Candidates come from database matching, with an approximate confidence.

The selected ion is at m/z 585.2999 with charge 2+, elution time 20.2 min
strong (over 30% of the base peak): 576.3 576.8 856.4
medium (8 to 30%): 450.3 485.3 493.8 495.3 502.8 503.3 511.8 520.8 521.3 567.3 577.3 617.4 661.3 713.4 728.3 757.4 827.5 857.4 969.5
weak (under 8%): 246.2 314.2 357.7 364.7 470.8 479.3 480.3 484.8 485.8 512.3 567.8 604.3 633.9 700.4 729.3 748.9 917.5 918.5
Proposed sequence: EAIKRDFGSF
ID confidence: very strong, 99%
Runners-up: -
Modified residues: none | Molecular formula: C53H80N14O16 | Calculated monoisotopic mass: 1168.5877 Da | Explained intensity: 47% | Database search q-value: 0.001 | Protein: Superoxide dismutase [Mn], mitochondrial (SOD2, P04179) | Location: 119-128
Assigned peaks: 728.3 y6 | 364.7 y6++ | 856.4 y7 | 969.5 y8 | 485.3 y8++ | 520.8 y9++ | 314.2 b3 | 713.4 b6 | 917.5 b8 | 502.8 b9++ | 511.8 y9-H2O++ | 576.3 precursor-H2O++ | 729.3 y6 M+1 | 857.4 y7 M+1

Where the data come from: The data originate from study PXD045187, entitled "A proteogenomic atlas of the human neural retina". Sample origin: Homo sapiens. Sample conditions: material: neural retina; clinical group: healthy (no visual impairment). Proteolysis: chymotrypsin. The measurements were made on timsTOF Pro 2. The fragment scans are low resolution (about ±0.5 m/z).